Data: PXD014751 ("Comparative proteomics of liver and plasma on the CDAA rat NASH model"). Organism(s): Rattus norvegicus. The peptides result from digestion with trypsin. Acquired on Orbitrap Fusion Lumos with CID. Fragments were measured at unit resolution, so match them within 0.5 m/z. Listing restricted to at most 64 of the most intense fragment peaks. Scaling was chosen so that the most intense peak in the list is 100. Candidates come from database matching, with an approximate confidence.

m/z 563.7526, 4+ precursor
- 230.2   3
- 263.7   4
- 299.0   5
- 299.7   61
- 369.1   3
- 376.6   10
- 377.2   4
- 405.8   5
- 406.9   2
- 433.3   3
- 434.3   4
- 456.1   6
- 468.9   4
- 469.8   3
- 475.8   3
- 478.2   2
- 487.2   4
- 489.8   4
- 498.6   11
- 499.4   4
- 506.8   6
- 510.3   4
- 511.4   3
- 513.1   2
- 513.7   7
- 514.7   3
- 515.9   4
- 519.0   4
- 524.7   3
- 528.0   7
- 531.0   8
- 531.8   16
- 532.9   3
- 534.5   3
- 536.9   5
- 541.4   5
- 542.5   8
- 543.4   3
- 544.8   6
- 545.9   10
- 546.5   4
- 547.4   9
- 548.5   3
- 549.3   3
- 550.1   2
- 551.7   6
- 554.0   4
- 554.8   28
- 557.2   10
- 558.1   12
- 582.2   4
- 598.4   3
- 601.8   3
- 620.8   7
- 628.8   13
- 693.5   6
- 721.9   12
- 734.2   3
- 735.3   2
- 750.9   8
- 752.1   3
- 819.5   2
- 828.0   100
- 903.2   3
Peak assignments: 828.0 y13^2+; 299.7 b3^2+; 628.8 b9^2+; 721.9 y11^2+; 498.6 y7^2+; 376.6 y5^2+; 547.4 y8-18^2+; 598.4 b3
Call: (+229.16)-RPDPDSDEDEDYERER
Certainty: 0.90
Mods: a TMT 6/10/11-plex tag on the N-terminus | Molecular formula: C88[13C]4H139N26[15N]O39 | Calculated monoisotopic mass: 2250.9828 Da | Mass error: -0.7 ppm | Share of listed intensity explained: 43% | Neutral mass: 2250.981 Da | Residues the ladder does not order: R1-D3, P4-D5, S6-D9, E10-D11, Y12-R16